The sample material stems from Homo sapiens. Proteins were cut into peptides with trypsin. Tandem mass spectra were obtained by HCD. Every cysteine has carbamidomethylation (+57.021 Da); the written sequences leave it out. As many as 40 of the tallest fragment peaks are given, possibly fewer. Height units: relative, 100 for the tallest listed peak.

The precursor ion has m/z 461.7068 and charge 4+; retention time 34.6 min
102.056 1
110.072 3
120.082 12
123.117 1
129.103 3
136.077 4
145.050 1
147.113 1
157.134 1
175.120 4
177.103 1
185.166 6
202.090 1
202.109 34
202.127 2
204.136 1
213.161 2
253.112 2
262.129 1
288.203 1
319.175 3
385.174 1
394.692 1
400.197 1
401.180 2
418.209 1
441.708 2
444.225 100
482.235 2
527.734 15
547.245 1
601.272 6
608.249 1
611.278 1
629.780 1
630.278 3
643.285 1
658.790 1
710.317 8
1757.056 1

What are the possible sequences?
ERDQGGFGDRN[Deamidated]EYGSR, probability 0.99

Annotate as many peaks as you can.
527.734 = y9^2; 120.082 = imm F; 601.272 = y10^2; 175.120 = y1; 136.077 = imm Y; 319.175 = y3; 482.235 = y4; 401.180 = b3; 441.708 = y7^2; 611.278 = y5; 643.285 = b6; 102.056 = a1; 629.780 = y11^2; 400.197 = internal-RDQ

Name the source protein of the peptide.
Far upstream element-binding protein 2 (KHSRP, Q92945), residues 305 to 320.

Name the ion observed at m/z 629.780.
mz=629.780; ion=y11^2; description=the last 11 residues (GFGDRNEYGSR), charge 2+

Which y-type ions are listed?
y1, y3, y4, y5, y7, y9, y10 and y11.

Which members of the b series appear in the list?
b3 and b6.